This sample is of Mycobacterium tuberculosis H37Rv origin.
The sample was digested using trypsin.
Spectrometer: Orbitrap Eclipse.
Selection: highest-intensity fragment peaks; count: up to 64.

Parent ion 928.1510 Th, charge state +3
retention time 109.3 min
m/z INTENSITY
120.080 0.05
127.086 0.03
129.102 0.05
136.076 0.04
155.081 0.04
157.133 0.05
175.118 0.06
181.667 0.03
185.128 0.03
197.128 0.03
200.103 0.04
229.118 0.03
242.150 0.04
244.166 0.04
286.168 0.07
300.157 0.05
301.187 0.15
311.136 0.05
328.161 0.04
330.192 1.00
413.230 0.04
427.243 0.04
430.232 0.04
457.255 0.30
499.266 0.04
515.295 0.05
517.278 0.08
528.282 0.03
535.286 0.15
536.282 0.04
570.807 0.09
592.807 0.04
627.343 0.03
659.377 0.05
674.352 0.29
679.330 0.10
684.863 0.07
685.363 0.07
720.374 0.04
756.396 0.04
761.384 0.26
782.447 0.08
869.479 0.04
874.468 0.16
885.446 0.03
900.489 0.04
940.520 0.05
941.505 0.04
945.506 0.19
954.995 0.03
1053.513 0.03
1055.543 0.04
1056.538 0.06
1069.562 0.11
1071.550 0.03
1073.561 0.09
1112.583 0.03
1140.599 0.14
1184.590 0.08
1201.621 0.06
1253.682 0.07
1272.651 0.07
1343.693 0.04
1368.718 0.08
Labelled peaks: immonium F at 120.080, GP-CO internal at 127.086, y1-H2O at 129.102, GP internal at 155.081, a2 at 157.133, b2 at 185.128, AQ internal at 200.103, ID internal at 229.118, y2 at 244.166, AID internal at 300.157, y3 at 301.187, AQQ internal at 328.161, y4 at 430.232, b5 at 515.295, y10-H2O²⁺ at 528.282, b11²⁺ at 535.286, b12²⁺ at 570.807, y11-NH3²⁺ at 592.807, b13²⁺ at 627.343, y6 at 674.352, b14²⁺ at 684.863, b14²⁺ 13C at 685.363, b15²⁺ at 720.374, y7 at 761.384, b8 at 782.447, b9 at 869.479, y8 at 874.468, b10 at 940.520, y9 at 945.506, b20²⁺ at 954.995, y10-H2O at 1055.543, y10-NH3 at 1056.538, b11 at 1069.562, y10 at 1073.561, b12 at 1140.599, y11-NH3 at 1184.590, y11 at 1201.621, b13 at 1253.682, y12 at 1272.651, y13 at 1343.693, b14 at 1368.718
ID: ALSSRPAVSAEAIDAAAQQALSPFEGPK
Confidence: very high, 99%
Formula: C121H196N34O41 | Calculated monoisotopic mass: 2781.4297 Da | Protein: Probable succinate dehydrogenase [iron-sulfur subunit] (Succinic dehydrogenase) (Rv0248c, O53670) | Protein positions: 449-476 | Organism: Mycobacterium tuberculosis | Residues whose order the peaks leave open: A1-L2, S3-R5, P6-V8, P23-F24, P27-K28